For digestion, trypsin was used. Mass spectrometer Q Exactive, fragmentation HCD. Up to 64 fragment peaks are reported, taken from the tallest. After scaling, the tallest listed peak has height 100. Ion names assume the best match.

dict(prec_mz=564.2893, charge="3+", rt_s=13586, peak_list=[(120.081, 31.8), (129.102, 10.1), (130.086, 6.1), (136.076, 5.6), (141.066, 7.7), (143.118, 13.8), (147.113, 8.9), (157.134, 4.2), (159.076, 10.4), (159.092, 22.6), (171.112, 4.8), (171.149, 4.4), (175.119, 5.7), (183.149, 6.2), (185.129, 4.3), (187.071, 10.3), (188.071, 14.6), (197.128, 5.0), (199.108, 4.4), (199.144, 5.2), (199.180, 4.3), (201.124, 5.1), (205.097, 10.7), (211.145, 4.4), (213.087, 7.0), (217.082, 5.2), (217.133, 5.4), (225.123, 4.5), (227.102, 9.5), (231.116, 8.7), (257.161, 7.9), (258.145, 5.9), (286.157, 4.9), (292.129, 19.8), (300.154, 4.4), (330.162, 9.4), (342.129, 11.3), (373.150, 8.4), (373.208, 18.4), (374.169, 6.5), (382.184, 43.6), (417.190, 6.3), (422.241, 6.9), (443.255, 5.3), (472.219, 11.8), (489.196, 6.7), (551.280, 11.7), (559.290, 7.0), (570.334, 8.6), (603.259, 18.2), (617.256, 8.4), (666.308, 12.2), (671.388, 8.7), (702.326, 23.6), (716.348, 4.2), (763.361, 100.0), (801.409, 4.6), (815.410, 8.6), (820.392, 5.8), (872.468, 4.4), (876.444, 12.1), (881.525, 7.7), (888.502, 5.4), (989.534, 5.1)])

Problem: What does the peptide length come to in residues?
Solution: Its length is 14 residues.

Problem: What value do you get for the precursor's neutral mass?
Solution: From (m/z − 1.00728) × 3 we get 1689.846 Da.

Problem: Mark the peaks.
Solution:
y1 +K	147.11
y3 +FQ	422.24
y4 +E	551.28
y5 +D	666.31
y6 +P	763.36
y6++	382.18
y7 +L	876.44
y8 +L	989.53
b2 +AD	187.07
b3 +W	373.15
b4 +V	472.22
b5 +M	603.26
b6 +V	702.33
b7 +L	815.41
y1-H2O	129.10
y1-NH3	130.09
y2-H2O	257.16
y2-NH3	258.15
y13-H2O++	801.41
a2	159.08
internal LP-CO	183.15
internal LP	211.15
internal PD	213.09
internal VM	231.12
internal WV	286.16
internal PDE	342.13
internal PDEF	489.20
internal PDEFQ	617.26
F immonium	120.08
W immonium	159.09

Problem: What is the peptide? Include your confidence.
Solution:
#1 ADWVMVLLPDEFQK | 0.99

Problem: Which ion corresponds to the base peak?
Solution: m/z 763.361 is identified as y6, representing the last 6 residues (PDEFQK), charge 1+.